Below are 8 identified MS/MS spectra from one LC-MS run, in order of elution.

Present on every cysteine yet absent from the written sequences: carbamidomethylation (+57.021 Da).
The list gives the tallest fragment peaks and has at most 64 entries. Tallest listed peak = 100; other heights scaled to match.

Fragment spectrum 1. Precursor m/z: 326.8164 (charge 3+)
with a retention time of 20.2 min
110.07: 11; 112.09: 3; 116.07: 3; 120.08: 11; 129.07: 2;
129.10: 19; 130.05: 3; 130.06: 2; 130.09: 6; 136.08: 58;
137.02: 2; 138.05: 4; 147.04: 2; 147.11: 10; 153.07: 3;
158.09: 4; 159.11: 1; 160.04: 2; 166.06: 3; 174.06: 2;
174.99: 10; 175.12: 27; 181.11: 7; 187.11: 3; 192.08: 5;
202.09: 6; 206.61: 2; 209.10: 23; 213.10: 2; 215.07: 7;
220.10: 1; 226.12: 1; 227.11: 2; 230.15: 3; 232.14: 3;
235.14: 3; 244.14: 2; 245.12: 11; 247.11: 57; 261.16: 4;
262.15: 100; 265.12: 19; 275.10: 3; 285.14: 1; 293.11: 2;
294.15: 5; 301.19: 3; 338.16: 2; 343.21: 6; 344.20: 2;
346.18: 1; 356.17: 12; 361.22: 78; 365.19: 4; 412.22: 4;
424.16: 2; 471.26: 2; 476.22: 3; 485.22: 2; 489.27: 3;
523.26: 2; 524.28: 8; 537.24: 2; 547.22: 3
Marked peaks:
147.11	y1 +K
294.15	y2 +M[+15.9949]
365.19	y3 +A
209.10	b2 +AH
356.17	b3 +F
485.22	b4 +E
129.10	y1-H2O
130.09	y1-NH3
230.15	y2-CH4SO
301.19	y3-CH4SO
476.22	y4-H2O
338.16	b3-H2O
110.07	imm(H)
120.08	imm(F)
Possible sequences:
#1 AHFEEAM[+15.9949]K - 0.99
Formula: C42H63N11O14S | Monoisotopic mass: 977.4277 Da | Source protein: vesicle-fusing ATPase (ter94, Q2V0H5) | Measured neutral mass: 977.427 Da

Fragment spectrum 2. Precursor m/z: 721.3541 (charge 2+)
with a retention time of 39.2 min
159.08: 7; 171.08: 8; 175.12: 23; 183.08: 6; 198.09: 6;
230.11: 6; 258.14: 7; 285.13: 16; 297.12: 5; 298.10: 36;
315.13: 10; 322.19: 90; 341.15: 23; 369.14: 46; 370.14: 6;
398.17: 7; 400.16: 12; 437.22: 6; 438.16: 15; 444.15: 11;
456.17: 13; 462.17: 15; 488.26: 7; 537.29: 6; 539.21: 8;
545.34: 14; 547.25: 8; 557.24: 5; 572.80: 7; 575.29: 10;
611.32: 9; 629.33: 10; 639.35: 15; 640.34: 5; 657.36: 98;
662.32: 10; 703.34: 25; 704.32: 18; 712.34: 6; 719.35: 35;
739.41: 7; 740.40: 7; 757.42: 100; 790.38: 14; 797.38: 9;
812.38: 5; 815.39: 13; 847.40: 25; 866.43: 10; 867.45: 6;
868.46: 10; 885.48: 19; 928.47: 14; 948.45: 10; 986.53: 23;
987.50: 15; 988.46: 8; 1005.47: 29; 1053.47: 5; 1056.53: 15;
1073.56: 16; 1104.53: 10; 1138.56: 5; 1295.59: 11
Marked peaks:
545.34	y4
757.42	y6 +PD
885.48	y7 +Q
986.53	y8 +T
1073.56	y9 +S
537.29	y9++
572.80	y10++ +A
183.08	b2 +[-17.0265]-QA
298.10	b3 +D
369.14	b4 +A
456.17	b5 +S
1053.47	b10
1295.59	b12 +LE
258.14	y2-H2O
739.41	y6-H2O
740.40	y6-NH3
868.46	y7-NH3
1056.53	y9-NH3
438.16	b5-H2O
539.21	b6-H2O
341.15	a4
712.34	precursor-H2O++
611.32	internal PDRLE
Possible sequences:
#1 [-17.0265]-QADASTQPDRLEK - 0.90
Formula: C59H96N18O24 | Monoisotopic mass: 1440.6845 Da | Source protein: Uncharacterized protein (101744109, A0A8R1WIC9) | Measured neutral mass: 1440.694 Da
Likely co-fragmented peptide: KSPTADQSIQVGTGAGSSGQQR/3 at m/z 720.69, with y1 175.12, y4 488.26, y5 575.29, y6 662.32, y7 719.35, y8 790.38, b8 815.39, y9 847.40, b9 928.47, y10 948.45, y11 1005.47, y12 1104.53

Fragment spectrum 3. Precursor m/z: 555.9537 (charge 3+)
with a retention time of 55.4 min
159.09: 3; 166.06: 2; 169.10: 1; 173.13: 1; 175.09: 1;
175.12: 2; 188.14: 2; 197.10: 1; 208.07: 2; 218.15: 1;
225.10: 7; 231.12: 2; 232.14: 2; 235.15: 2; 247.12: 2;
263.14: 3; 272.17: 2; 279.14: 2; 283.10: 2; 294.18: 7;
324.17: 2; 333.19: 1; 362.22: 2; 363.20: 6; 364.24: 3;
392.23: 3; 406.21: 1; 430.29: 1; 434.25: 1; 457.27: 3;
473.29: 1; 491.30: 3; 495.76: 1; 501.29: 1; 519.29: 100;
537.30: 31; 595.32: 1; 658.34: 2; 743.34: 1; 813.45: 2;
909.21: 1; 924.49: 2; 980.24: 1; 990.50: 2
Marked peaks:
333.19	y2 +WK
990.50	y8
495.76	y8++
225.10	b2 +SH
324.17	b3 +V
658.34	b6-H2O
197.10	a2
159.09	imm(W)
Possible sequences:
#1 SHVSKHPALNDFWK - 0.90
Formula: C77H112N22O20 | Monoisotopic mass: 1664.8423 Da | Source protein: Egg-specific protein (693022, Q17219) | Measured neutral mass: 1664.839 Da

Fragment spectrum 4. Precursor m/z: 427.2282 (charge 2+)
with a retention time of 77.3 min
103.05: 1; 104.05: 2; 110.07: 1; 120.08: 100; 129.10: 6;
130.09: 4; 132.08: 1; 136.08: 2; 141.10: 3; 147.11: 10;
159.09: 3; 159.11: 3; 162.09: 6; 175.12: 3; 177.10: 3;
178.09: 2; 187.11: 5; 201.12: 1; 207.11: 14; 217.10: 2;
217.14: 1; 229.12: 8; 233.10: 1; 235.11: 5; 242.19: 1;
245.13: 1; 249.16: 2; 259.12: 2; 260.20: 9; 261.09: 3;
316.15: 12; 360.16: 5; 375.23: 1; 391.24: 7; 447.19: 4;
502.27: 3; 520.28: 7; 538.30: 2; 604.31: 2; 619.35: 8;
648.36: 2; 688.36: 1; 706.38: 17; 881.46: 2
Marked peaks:
147.11	y1 +K
260.20	y2 +L
391.24	y3 +M
520.28	y4 +E
619.35	y5 +V
706.38	y6 +S
235.11	b2 +FS
129.10	y1-H2O
130.09	y1-NH3
242.19	y2-H2O
502.27	y4-H2O
688.36	y6-H2O
217.10	b2-H2O
207.11	a2
159.11	internal SV-CO
187.11	internal SV
201.12	internal VE-CO
217.14	internal ML-CO
229.12	internal VE
233.10	internal EM-CO
245.13	internal ML
261.09	internal EM
316.15	internal SVE
360.16	internal VEM
447.19	internal SVEM
104.05	imm(M)
120.08	imm(F)
Possible sequences:
#1 FSVEMLK - 0.99
Formula: C39H64N8O11S | Monoisotopic mass: 852.4415 Da | Source protein: Sodium-independent sulfate anion transporter (101746424, A0A8R2AQJ9) | Measured neutral mass: 852.442 Da

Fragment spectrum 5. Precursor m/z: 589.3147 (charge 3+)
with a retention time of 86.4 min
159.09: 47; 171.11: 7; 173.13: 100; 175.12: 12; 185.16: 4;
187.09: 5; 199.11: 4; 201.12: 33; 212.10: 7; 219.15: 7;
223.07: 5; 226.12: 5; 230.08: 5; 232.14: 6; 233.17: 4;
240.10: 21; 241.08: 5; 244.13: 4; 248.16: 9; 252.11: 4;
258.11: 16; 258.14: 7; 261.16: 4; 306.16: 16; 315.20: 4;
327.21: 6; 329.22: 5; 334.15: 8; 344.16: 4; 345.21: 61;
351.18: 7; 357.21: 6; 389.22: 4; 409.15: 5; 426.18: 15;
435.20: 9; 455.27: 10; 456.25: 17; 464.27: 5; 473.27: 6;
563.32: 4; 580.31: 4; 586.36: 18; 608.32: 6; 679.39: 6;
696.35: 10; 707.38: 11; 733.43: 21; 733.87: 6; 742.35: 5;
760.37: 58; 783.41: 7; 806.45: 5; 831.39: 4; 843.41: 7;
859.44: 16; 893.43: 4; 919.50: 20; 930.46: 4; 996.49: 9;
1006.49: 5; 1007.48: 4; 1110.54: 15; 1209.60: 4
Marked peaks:
175.12	y1 +R
306.16	y2 +M
435.20	y3 +E
760.37	y6 +PID
859.44	y7 +V
996.49	y8 +H
1110.54	y9 +N
1209.60	y10 +V
733.87	y13++ +SGL
783.41	y14++ +V
201.12	b2 +TV
742.35	y6-H2O
173.13	a2
226.12	internal VSG-H2O
244.13	internal VSG
258.14	internal SGL
327.21	internal LVN
351.18	internal VNH
357.21	internal VSGL
464.27	internal LVNH
Possible sequences:
#1 TVVSGLVNHVPIDEMR - 0.99
Formula: C76H128N22O24S | Monoisotopic mass: 1764.9193 Da | Source protein: Endothelial-monocyte activating polypeptide II (692809, Q2F6A4) | Measured neutral mass: 1764.922 Da
Likely co-fragmented peptide: EQWFLQPTK/2 at m/z 588.80, with y2 248.16, b2 258.11, y3 345.21, y4 473.27, y5 586.36, y6 733.43, y7 919.50

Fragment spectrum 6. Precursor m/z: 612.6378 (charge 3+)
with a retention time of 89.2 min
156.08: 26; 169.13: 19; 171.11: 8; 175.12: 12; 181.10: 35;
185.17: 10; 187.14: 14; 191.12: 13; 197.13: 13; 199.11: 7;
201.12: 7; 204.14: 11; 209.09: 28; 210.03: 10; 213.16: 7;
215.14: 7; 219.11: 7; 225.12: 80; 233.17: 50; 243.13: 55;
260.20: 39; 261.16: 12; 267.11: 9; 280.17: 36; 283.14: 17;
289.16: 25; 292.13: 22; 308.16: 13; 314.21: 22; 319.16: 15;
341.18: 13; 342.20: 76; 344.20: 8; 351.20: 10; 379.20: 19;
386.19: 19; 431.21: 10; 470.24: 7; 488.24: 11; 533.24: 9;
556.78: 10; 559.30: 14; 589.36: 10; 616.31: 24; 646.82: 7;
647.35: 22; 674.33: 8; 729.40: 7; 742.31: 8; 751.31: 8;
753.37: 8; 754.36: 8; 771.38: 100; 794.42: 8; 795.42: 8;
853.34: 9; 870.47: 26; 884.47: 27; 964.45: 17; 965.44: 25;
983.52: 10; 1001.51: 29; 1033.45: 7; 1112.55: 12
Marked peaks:
260.20	y2 +LK
589.36	y5 +TLD
870.47	y8 +GSH
1001.51	y9 +M
646.82	y11++ +YQ
1112.55	y10-NH3
556.78	y10-NH3++
209.09	b2-H2O
308.16	b3-H2O
379.20	b4-H2O
199.11	a2
Possible sequences:
#1 EPVAFYQMGSHTLDLK - 0.90
Formula: C83H126N20O25S | Monoisotopic mass: 1834.8924 Da | Source protein: Uncharacterized protein (A0A8R1WJ16) | Measured neutral mass: 1834.892 Da

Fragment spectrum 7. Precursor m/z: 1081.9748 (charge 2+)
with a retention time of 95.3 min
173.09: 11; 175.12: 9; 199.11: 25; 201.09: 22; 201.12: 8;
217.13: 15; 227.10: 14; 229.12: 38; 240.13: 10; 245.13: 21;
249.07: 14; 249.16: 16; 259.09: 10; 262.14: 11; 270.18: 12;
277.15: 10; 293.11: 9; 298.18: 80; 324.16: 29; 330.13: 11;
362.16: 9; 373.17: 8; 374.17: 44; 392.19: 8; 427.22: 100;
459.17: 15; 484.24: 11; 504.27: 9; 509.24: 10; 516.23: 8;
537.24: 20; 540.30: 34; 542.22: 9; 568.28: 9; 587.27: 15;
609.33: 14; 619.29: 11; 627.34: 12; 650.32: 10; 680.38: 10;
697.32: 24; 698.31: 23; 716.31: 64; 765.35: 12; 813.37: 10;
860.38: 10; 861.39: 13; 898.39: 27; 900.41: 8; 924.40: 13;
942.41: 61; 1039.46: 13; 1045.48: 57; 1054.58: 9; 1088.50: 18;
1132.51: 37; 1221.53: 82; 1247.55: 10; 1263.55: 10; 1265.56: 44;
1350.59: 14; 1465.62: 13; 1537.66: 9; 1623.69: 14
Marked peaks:
249.07	y2 +DD
362.16	y3 +L
898.39	y7
1221.53	y10 +PPE
1350.59	y11 +E
201.09	b2 +AE
330.13	b3 +E
459.17	b4 +E
587.27	b5 +K
716.31	b6 +E
813.37	b7 +P
942.41	b8 +E
1039.46	b9 +P
1265.56	b11 +PE
698.31	b6-H2O
924.40	b8-H2O
1247.55	b11-H2O
173.09	a2
324.16	internal PEP
374.17	internal EPF
392.19	internal YLD
484.24	internal EKEP
516.23	internal EEEK
537.24	internal PFEY
568.28	internal PPEPF
650.32	internal PFEYL
697.32	internal PPEPFE
765.35	internal PFEYLD
Possible sequences:
#1 AEEEKEPEPPEPFEYLDD - 0.90
Formula: C96H135N19O38 | Monoisotopic mass: 2161.9215 Da | Source protein: 26S proteasome non-ATPase regulatory subunit 1 (A0A8R2AM35) | Measured neutral mass: 2161.935 Da

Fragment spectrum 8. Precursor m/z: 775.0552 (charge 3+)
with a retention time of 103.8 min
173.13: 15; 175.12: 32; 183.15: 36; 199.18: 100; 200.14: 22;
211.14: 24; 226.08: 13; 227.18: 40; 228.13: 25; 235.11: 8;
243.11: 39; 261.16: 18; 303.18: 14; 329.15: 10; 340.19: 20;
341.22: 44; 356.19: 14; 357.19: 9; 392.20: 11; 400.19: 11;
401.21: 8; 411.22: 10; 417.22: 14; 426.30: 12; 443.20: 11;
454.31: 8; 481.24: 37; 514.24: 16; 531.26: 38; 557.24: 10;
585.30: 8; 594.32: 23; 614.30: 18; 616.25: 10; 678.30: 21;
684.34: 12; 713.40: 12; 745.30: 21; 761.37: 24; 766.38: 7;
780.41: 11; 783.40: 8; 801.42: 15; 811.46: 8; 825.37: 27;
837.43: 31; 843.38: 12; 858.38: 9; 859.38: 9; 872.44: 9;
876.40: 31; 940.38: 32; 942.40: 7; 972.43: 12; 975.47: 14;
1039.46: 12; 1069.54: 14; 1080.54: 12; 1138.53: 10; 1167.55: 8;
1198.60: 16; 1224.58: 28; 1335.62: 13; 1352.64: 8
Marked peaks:
261.16	y2 +NK
481.24	y4 +GY
594.32	y5 +L
780.41	y6 +W
837.43	y7 +G
1080.54	y9 +GW
1167.55	y10 +S
1224.58	y11 +G
1352.64	y12 +Q
243.11	b2 +NQ
356.19	b3 +L
801.42	b8
872.44	b9 +A
1335.62	y12-NH3
975.47	y19-H2O++
226.08	b2-NH3
684.34	b7-H2O
783.40	b8-H2O
Possible sequences:
#1 NQLSTASVAVQGSGWGWLGYNK - 0.99
Formula: C104H155N29O32 | Monoisotopic mass: 2322.1393 Da | Measured neutral mass: 2322.144 Da

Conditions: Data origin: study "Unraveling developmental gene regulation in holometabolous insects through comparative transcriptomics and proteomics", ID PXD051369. The sample was prepared from Bombyx mori. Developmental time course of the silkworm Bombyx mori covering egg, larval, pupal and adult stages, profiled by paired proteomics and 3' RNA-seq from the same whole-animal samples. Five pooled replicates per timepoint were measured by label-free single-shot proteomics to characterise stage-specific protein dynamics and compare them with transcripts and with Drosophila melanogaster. Experimental condition: material: whole animal; time: egg, freshly laid (white); stage: egg. The digestion used trypsin. Tandem mass spectra were obtained on Orbitrap Exploris 480 by means of HCD fragmentation.